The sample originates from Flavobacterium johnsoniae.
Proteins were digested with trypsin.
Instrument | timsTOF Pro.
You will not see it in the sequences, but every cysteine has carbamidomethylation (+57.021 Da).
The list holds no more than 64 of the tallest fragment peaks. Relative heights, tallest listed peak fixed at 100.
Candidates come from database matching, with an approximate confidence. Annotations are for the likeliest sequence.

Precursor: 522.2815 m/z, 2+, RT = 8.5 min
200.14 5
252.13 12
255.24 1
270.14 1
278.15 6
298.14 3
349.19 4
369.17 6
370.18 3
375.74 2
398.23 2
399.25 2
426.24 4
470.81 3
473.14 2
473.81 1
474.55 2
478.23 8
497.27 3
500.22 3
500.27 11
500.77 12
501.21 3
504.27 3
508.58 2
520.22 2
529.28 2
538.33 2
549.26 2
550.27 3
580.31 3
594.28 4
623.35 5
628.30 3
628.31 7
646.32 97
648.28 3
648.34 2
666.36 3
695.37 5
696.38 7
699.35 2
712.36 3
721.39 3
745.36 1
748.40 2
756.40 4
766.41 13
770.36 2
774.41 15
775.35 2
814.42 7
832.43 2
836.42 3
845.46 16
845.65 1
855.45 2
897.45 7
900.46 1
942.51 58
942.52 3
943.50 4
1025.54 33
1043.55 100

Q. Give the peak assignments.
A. {"278.15": "y2", "349.19": "y3", "478.23": "y4", "549.26": "y5", "646.32": "y6", "774.41": "y7", "845.46": "y8", "942.51": "y9", "270.14": "b3", "398.23": "b4", "695.37": "b7", "766.41": "b8", "897.45": "b9", "628.31": "y6-H2O", "756.40": "y7-H2O", "252.13": "b3-H2O", "748.40": "b8-H2O", "1043.55": "parent", "200.14": "internal AK", "298.14": "internal PAE", "369.17": "internal PAEA", "426.24": "internal KPAE"}

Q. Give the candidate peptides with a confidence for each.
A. TPAKPAEAMK
Reliability: very strong
Not ruled out: none close